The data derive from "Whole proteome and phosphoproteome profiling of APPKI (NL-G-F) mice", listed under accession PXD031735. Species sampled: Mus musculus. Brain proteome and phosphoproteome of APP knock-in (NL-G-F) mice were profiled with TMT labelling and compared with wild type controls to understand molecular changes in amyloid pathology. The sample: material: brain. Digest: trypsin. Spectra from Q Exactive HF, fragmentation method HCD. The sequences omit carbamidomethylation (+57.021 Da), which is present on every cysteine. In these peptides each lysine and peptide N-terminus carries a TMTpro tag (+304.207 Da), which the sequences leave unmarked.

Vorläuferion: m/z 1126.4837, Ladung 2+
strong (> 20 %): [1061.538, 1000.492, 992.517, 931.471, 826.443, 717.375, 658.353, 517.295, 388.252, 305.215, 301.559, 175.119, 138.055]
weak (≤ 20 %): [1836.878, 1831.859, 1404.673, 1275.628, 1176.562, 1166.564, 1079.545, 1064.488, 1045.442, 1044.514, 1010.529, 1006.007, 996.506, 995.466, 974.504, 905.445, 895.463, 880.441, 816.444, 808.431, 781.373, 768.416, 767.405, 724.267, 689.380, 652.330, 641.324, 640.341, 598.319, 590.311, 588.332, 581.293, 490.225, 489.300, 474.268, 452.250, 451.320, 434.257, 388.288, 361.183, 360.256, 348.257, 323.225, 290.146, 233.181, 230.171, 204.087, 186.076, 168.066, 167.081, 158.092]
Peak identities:
- y1 +R, 175.119
- y3 +GE, 361.183
- y4 +L, 474.268
- y6 +PS, 658.353
- y8 +PA, 826.443
- b1 +M[Oxidation], 452.250
- b2 +E, 581.293
- b3 +A, 652.330
- b4 +E, 781.373
- b5 +V, 880.441
- b6 +D, 995.466
- y1-NH3, 158.092
- y6-H2O, 640.341
- y6-NH3, 641.324
- y8-H2O, 808.431
- y9-H3PO4, 895.463
- y10-H3PO4, 992.517
- b2-CH4SO, 517.295
- b3-CH4SO, 588.332
- b4-CH4SO, 717.375
- b5-CH4SO, 816.444
- b6-CH4SO, 931.471
- b7-H3PO4, 1064.488
- cleaved tag, 305.215
Matches:
* M[Oxidation]EAEVDS[Phospho]PS[Phospho]PAPSLGER	99%
PTMs: oxidation on M1, phosphorylation on S7 and phosphorylation on S9
Chemical formula: C81[13C]7H145N21[15N]2O39P2S
Calculated monoisotopic mass: 2250.9442 Da
Precursor mass error: +3.9 ppm
Share of listed intensity explained: 56%
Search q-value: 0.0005
Neutral mass: 2250.953 Da